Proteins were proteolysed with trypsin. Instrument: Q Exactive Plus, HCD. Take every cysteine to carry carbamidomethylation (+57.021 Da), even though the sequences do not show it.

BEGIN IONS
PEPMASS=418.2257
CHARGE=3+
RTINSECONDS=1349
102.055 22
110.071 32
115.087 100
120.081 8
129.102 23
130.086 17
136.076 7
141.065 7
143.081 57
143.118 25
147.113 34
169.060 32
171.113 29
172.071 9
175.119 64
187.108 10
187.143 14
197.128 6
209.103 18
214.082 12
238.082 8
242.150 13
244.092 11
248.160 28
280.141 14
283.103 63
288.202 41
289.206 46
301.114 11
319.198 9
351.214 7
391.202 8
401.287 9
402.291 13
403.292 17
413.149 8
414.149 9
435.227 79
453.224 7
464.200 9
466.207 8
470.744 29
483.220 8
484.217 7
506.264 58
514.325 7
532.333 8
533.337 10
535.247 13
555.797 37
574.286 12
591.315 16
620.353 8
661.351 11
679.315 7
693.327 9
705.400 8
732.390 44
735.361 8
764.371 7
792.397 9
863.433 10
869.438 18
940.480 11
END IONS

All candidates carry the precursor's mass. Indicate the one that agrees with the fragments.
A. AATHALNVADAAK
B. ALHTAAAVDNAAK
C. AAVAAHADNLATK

Candidate C.

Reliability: high, 99%
Assignments: 115.087 -> a2, 435.227 -> y8^2, 506.264 -> y10^2, 143.081 -> b2, 732.390 -> y7, 555.797 -> y11^2, 147.113 -> y1, 110.071 -> imm H, 470.744 -> y9^2, 171.113 -> int(AV), 248.160 -> y2, 143.118 -> int(AV-CO), 129.102 -> y1-H2O, 869.438 -> y8, 209.103 -> int(AH), 130.086 -> y1-NH3, 591.315 -> y12^2, 280.141 -> int(AAH), 242.150 -> b3, 661.351 -> y6, 301.114 -> int(ADN), 940.480 -> y9, 319.198 -> y3